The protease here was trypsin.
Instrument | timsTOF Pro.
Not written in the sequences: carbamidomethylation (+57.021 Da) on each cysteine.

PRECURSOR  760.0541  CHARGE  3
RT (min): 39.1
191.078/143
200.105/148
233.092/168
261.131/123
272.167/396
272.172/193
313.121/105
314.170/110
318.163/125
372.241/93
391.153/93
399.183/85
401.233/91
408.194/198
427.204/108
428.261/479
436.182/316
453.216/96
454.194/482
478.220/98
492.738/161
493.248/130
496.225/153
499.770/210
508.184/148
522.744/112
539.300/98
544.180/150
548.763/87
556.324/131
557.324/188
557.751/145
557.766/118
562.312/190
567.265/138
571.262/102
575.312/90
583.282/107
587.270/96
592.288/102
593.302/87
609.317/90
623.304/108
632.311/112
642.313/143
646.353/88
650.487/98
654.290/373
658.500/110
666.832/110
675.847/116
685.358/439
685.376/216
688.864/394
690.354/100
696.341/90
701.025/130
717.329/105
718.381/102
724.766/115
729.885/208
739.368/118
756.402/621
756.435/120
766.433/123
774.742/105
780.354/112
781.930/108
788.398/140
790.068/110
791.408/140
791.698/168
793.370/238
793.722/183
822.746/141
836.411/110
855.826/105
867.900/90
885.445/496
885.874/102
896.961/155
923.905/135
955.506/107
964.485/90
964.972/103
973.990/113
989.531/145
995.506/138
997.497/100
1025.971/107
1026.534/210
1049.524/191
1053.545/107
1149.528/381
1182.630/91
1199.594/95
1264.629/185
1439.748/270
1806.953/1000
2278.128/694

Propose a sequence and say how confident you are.
EPSGTPFNHLSLLEAEQGVPR
Probability: 0.99

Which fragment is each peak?
272.17: y2; 314.17: internal-LEA; 428.26: y4; 454.19: b5-H2O; 499.77: y9++; 539.30: y5-NH3; 556.32: y5; 609.32: internal-PFNHL; 632.31: b12-NH3++; 685.36: y6; 739.37: y7-NH3; 756.40: y7; 781.93: y14++; 788.40: b15-H2O++; 885.45: y8; 1026.53: y19++; 1149.53: b11-H2O; 1806.95: y16

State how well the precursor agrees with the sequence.
Calc. m/z 760.0536, error +0.7 ppm.

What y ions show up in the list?
y2, y4, y5, y6, y7, y8, y9, y14, y16 and y19.

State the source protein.
Glutaminase (glsA, B8GYE8), residues 91 to 111.